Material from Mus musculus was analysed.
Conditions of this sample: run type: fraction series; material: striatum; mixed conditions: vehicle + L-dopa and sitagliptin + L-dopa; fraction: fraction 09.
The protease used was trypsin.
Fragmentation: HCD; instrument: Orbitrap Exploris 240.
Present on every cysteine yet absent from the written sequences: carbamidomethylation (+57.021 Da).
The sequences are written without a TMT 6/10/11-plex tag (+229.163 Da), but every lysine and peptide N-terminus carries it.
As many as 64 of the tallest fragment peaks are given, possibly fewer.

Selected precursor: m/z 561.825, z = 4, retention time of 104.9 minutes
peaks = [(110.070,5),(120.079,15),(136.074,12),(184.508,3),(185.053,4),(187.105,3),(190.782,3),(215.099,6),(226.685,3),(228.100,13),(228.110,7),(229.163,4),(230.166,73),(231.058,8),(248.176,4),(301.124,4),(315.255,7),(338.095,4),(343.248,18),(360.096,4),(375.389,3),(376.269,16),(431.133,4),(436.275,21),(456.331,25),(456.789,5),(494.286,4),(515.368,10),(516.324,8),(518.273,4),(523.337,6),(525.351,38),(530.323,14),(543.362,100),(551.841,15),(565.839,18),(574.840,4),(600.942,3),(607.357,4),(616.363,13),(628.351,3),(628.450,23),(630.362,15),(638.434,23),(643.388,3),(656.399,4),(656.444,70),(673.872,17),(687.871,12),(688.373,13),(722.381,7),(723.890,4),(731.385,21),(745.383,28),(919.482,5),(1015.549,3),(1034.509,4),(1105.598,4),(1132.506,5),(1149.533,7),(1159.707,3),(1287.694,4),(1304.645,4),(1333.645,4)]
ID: LLSLVDDEAFIRD[-18.0106]VAK
Confidence: fairly confident
Formula: C97[13C]8H172N22[15N]2O29
Explained intensity: 69%
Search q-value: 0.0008
Protein match: Glycogen phosphorylase, brain form (Pygb, Q8CI94)
Position in protein: 522-537
Precursor neutral mass: 2243.271 Da
Stretches of unproven order: I11-R12, D13-A15
Peak assignments: 543.36 -> b3, 230.17 -> tag ion, 656.44 -> b4, 525.35 -> b3-H2O, 745.38 -> y11++, 456.33 -> b2, 638.43 -> b4-H2O, 628.45 -> a4, 343.25 -> b1, 565.84 -> y8++, 376.27 -> y1, 630.36 -> y9++, 120.08 -> Imm-F, 530.32 -> y7++, 688.37 -> y10++ isotope, 687.87 -> y10++, 515.37 -> a3, 231.06 -> int(DD), 315.26 -> a1, 215.10 -> int(VD), 456.79 -> y6++, 431.13 -> int(DDEA), 360.10 -> int(DDE), 187.11 -> int(VD-CO), 643.39 -> y4